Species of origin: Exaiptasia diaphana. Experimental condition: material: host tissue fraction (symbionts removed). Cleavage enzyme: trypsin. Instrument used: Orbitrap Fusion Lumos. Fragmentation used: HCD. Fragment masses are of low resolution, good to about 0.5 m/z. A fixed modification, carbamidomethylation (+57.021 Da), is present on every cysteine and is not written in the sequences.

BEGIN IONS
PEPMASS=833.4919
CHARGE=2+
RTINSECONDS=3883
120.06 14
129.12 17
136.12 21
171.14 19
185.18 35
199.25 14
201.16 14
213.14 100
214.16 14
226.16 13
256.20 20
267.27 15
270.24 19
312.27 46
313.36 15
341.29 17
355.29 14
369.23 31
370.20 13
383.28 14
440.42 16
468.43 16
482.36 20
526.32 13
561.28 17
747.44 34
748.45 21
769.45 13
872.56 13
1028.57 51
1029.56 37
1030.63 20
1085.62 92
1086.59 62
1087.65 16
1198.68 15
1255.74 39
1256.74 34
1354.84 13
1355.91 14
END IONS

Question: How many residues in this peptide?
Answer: Length: 17 residues.

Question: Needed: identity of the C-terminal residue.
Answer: K, that is, lysine.

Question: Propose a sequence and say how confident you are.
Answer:
* VLVVGIGPAISVDELGK: 99%

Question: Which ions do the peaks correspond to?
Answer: b2+ at 213.14; y11+ at 1085.62; y11+ iso1 at 1086.59; y10+ at 1028.57; b3+ at 312.27; y13+ at 1255.74; y10+ iso1 at 1029.56; a2+ at 185.18; y13+ iso1 at 1256.74; y7+ at 747.44; y7+ iso1 at 748.45; y5+ at 561.28; y1-H2O+ at 129.12; b5+ at 468.43; a5+ at 440.42; y12+ at 1198.68; a4+ at 383.28; y14+ at 1354.84

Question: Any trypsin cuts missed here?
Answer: No site was missed.

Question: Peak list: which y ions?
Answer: y5, y7, y10, y11, y12, y13 and y14.

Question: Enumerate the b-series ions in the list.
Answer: b2, b3 and b5.

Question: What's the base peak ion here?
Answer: The signal at m/z 213.14 is annotated b2+: the first 2 residues (VL), charge 1+.